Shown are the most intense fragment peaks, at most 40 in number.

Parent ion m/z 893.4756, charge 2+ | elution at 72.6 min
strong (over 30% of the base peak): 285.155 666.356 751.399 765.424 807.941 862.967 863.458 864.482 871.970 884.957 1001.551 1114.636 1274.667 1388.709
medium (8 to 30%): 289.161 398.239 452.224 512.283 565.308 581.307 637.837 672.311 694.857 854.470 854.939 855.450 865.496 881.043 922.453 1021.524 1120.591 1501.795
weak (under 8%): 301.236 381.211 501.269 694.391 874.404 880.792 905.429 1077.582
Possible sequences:
  [Carbamyl]-QLLNC[Carbamidomethyl]LHVVTLYNR, probability 0.99
PTMs: carbamylation on the N-terminus and carbamidomethylation on C5; Formula: C78H128N24O22S; Theoretical neutral mass: 1784.9356 Da; Precursor error: +0.6 ppm; Explained intensity: 67%; Backbone bonds with an ion: 12 of 13; From protein: Glycogen phosphorylase, brain form (PYGB, P11216); Location: 577-590; Order not shown by the fragments: N13-R14
Explained peaks: 285.16 = b2+, 289.16 = y2+, 381.21 = b3-NH3+, 398.24 = b3+, 452.22 = y3+, 512.28 = b4+, 565.31 = y4+, 637.84 = y10++, 666.36 = y5+, 672.31 = b5+, 694.86 = y11++, 751.40 = y12++, 765.42 = y6+, 807.94 = y13++, 884.96 = precursor-NH3++, 905.43 = b7-NH3+, 922.45 = b7+, 1001.55 = y8+, 1021.52 = b8+, 1114.64 = y9+, 1120.59 = b9+, 1274.67 = y10+, 1388.71 = y11+, 1501.80 = y12+

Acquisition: The sample material stems from Homo sapiens. Sample conditions: strain: BT-474; material: cultured breast cancer cells; extract: full proteome, hydrophilic strong anion exchange fractionation; fraction: 3. Proteins were subjected to digestion with trypsin. Which fragmentation method? HCD.